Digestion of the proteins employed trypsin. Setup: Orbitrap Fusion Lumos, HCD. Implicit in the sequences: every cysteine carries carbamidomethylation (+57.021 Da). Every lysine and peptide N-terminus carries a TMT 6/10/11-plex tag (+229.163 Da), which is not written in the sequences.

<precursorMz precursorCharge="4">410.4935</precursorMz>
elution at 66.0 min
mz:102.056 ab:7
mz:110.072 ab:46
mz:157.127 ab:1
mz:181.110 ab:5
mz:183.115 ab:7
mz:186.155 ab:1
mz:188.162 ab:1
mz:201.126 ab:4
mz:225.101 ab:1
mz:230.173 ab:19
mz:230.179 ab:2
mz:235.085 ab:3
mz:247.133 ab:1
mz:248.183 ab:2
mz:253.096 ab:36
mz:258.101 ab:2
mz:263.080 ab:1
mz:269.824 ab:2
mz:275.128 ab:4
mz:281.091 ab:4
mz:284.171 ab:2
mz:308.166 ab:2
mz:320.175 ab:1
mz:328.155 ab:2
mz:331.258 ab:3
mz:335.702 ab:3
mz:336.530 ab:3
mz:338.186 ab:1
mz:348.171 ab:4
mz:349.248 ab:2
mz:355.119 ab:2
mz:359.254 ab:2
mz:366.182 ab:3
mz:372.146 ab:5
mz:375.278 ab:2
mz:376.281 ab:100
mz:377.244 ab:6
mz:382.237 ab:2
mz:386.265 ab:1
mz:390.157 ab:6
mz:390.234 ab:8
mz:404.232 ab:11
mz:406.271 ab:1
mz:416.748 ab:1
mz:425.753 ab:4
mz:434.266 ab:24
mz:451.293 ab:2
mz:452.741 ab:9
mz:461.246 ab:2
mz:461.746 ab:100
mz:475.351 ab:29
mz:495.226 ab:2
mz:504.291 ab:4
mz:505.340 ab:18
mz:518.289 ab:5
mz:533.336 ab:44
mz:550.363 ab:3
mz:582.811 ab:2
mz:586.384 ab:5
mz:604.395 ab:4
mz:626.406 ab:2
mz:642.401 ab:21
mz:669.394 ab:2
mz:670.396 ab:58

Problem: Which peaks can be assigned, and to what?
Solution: imm E = 102.056, imm H = 110.072, int. HD-CO = 225.101, tag ion = 230.173, int. HH-CO = 247.133, int. HD = 253.096, b5+++ = 269.824, int. HH = 275.128, b6+++ = 308.166, b4++ = 335.702, a1+ = 349.248, y1-NH3+ = 359.254, int. HDL = 366.182, y1+ = 376.281, b1+ = 377.244, int. HHD = 390.157, b5++ = 404.232, a2+ = 406.271, b2+ = 434.266, b6-H2O++ = 452.741, b6++ = 461.746, y2+ = 475.351, int. HDLE = 495.226, a3+ = 505.340, b7++ = 518.289, b3+ = 533.336, b8++ = 582.811, y3-H2O+ = 586.384, y3+ = 604.395, a4+ = 642.401, b4+ = 670.396

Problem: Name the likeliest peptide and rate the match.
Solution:
1. FGVHHDLEVK, 0.99

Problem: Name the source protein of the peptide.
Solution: Cysteine-rich domain-containing protein (Dhaf_2911, B8FYL1), residues 199 to 208.

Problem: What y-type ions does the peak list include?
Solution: y1, y2 and y3.

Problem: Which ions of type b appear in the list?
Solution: b1, b2, b3, b4, b5, b6, b7 and b8.

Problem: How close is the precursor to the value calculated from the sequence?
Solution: The deviation from the calculated m/z of 410.4897 is +9.4 ppm.